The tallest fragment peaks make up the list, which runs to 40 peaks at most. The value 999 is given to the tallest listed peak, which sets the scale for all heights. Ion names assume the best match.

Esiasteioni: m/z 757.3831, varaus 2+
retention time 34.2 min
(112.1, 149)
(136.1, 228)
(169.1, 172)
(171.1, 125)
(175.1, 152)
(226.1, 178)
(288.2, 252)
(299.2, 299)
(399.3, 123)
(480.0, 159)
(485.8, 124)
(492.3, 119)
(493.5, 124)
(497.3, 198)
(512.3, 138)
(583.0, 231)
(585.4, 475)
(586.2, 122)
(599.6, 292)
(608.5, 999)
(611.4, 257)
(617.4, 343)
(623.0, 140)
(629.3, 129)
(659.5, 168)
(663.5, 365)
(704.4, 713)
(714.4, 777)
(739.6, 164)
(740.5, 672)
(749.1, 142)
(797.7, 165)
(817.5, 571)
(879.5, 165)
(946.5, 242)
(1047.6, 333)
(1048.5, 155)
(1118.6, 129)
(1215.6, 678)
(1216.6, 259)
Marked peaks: 175.1 y1, 617.4 y6, 704.4 y7, 817.5 y8, 946.5 y9, 1047.6 y10, 1118.6 y11, 1215.6 y12, 608.5 y12++, 171.1 b2, 299.2 b3, 663.5 y13-H2O++, 879.5 b9-H2O, 1048.5 y10 iso1, 1216.6 y12 iso1
Candidate sequences:
- LGQPATELSGGEAQR, probability 99%
Modified residues: none
Calculated mass: 1512.7532 Da
Intensity explained: 49%
Neutral mass: 1512.752 Da

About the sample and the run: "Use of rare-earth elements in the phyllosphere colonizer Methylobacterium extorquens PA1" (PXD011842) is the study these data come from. The sample was sourced from Methylorubrum extorquens PA1. Conditions of this sample: strain: PA1; material: bacterial cells. Protein digestion was performed with trypsin. For these measurements the instrument was Orbitrap Fusion and fragmentation was done by HCD. Low-resolution MS/MS; allow 0.5 m/z on fragment masses.